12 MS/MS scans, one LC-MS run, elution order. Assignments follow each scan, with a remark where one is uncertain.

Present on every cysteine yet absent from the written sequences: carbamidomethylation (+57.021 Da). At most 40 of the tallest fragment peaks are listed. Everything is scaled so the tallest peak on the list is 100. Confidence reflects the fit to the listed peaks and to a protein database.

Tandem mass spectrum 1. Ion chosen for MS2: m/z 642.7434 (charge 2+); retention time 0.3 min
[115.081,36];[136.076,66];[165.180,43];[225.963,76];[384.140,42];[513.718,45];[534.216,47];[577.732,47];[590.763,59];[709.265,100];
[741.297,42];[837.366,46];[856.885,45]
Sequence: CDDGNCIMGSR (60%) or something unlisted (40%)
Fragment matches: y7 = 837.366

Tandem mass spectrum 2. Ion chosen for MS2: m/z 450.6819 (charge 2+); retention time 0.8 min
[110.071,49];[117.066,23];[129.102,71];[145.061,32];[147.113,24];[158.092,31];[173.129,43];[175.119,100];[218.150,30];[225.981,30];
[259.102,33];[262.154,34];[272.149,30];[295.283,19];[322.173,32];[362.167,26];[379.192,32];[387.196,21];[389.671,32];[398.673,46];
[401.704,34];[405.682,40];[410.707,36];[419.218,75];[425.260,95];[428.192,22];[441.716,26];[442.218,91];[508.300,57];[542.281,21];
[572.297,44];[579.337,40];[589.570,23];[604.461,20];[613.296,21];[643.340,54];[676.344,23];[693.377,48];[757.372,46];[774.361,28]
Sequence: unassigned

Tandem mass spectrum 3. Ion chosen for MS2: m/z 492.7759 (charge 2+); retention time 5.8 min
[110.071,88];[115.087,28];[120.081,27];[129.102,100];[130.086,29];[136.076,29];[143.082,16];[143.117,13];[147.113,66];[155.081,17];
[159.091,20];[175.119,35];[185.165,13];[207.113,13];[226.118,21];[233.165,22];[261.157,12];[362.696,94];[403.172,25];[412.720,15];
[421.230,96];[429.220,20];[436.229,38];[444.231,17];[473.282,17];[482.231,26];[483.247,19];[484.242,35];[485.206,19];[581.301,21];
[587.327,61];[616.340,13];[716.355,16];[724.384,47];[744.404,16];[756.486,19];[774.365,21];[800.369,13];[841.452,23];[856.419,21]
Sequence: IFHNAVQR (85%) or something unlisted (15%)
Precursor error: +7.3 ppm
Matched intensity: 36%
Fragment matches: immonium H = 110.071; immonium F = 120.081; y1 = 175.119; a2 = 233.165; b2 = 261.157; y6 2+ = 362.696; y7 2+ = 436.229; y4 = 473.282; y5 = 587.327; y6 = 724.384

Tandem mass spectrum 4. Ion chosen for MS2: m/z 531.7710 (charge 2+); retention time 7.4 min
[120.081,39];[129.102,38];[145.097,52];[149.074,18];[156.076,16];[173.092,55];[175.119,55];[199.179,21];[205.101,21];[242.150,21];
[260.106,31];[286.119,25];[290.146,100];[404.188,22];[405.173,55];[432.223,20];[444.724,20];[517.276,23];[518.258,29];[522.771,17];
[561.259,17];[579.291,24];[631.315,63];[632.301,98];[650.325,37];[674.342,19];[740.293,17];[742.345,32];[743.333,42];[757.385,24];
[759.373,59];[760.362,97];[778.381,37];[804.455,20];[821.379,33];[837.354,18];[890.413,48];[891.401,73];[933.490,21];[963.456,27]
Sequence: VGQQAFQER (95%)
Precursor error: +1.9 ppm
Matched intensity: 48%
Fragment matches: immonium F = 120.081; a2 = 129.102; y1 = 175.119; y4 2+ = 290.146; int(FQE) = 405.173; y3 = 432.223; y7-H2O 2+ = 444.724; parent-H2O 2+ = 522.771; y4 = 579.291; b6 = 631.315; y5 = 650.325; b7-NH3 = 742.345; b7 = 759.373; y6-H2O = 760.362; y6 = 778.381; y8 = 963.456

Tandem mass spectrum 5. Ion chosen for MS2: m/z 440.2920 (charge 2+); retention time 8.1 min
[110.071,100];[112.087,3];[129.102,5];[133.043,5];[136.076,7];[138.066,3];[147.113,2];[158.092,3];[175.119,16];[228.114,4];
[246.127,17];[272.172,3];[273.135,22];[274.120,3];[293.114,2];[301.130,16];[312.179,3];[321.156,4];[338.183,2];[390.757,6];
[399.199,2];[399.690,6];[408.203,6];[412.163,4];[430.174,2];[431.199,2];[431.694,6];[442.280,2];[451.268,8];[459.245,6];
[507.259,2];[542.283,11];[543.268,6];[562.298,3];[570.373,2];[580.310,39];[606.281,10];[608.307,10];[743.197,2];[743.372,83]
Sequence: VPLKPAVR (80%) or something unlisted (20%)
Fragment matches: immonium R-NH3 = 112.087; y1-NH3 = 158.092; y1 = 175.119; y7 2+ = 390.757; y4 = 442.280; y5 = 570.373

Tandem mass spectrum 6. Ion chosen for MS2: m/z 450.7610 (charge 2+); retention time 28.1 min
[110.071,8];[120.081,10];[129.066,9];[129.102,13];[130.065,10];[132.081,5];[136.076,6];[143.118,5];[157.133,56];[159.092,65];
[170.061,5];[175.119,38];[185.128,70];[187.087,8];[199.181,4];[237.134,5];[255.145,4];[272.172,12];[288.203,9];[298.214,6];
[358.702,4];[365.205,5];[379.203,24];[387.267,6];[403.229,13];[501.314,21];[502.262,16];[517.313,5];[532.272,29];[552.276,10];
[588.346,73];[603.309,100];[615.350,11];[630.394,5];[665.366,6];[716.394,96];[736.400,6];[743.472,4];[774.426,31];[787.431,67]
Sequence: IAIAELDR (95%)
Precursor error: -0.2 ppm
Matched intensity: 54%
Fragment matches: a2 = 157.133; y1 = 175.119; b2 = 185.128; b3 = 298.214; y6 2+ = 358.702; y3 = 403.229; y4 = 532.272; y5 = 603.309; y6 = 716.394; y7 = 787.431

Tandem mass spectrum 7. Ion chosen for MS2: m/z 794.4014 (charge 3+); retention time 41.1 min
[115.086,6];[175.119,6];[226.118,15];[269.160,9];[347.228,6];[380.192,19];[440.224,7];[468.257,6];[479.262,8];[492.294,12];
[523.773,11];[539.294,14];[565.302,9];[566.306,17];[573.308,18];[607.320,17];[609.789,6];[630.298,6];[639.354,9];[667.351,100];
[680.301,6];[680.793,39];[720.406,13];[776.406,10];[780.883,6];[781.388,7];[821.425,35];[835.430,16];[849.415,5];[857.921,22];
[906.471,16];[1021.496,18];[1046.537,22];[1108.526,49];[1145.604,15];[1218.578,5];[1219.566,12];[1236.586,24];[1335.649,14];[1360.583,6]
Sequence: no confident match

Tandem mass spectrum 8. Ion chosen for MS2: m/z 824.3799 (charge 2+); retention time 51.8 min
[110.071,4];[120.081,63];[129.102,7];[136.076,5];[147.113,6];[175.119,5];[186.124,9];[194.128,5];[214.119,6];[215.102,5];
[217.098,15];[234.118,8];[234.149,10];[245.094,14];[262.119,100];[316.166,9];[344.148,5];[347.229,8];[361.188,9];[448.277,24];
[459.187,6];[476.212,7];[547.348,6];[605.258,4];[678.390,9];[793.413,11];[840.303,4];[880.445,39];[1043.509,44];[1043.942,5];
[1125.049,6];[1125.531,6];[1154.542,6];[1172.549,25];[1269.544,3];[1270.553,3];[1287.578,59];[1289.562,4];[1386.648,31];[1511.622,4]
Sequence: unknown

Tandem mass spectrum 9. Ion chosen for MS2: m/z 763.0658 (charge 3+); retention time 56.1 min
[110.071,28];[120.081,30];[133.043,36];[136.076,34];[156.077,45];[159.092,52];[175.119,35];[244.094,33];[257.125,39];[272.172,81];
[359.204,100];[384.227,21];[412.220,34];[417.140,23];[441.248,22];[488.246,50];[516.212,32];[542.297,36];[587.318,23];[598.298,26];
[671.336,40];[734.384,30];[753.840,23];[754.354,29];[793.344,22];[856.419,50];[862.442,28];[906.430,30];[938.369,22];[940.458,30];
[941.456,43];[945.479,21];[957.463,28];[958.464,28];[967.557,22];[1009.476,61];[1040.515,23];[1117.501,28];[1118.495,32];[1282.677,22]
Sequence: VIIRPSDVSWEVIQYDDPR (80%) or something unlisted (20%)
Fragment matches: immonium Y = 136.076; immonium W = 159.092; y1 = 175.119; y2 = 272.172; y6 = 793.344; y7 = 906.430; b9 = 967.557; b11 = 1282.677

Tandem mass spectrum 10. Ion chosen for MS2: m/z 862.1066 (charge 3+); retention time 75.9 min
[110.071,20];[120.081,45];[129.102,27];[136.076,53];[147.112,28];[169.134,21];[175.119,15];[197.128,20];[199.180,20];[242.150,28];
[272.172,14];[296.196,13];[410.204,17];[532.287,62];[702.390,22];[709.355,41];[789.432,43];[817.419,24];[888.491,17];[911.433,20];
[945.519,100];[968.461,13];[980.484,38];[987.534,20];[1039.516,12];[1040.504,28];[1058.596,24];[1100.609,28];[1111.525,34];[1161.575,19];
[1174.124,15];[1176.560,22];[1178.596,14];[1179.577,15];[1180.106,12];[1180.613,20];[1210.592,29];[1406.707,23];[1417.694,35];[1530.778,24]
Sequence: no peptide assigned

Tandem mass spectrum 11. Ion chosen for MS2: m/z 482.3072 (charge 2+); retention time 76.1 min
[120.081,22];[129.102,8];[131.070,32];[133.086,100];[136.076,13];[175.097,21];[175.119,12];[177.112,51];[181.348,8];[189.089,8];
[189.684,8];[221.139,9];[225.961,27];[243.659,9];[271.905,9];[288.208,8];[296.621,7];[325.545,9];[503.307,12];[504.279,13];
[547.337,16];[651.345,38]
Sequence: no confident match

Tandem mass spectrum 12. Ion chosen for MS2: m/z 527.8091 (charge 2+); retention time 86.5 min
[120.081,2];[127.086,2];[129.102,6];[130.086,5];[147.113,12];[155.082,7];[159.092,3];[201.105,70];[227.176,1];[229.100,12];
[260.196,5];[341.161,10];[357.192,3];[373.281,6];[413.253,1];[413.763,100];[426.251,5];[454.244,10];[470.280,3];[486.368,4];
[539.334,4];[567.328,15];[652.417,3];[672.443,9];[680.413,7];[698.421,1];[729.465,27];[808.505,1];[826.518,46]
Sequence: (+42.01)-WPRAELLK (60%) or something unlisted (40%)
Fragment matches: y1-H2O = 129.102; y1-NH3 = 130.086; y1 = 147.113; immonium W = 159.092; a1 = 201.105; int(LL) = 227.176; b1 = 229.100; y2 = 260.196; int(RAE) = 357.192; y3 = 373.281; y7 2+ = 413.763; int(PRAE) = 454.244; int(PRAEL) = 567.328; int(PRAELL) = 680.413; y6 = 729.465; y7-H2O = 808.505; y7 = 826.518

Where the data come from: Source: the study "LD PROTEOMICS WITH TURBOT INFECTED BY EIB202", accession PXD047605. Sample from Scophthalmus maximus. Conditions of this sample: material: liver lipid droplets; time: 48 hours post-injection; treatment: PBS injection (control). Protease used: trypsin. Run on Q Exactive HF, fragmented with HCD.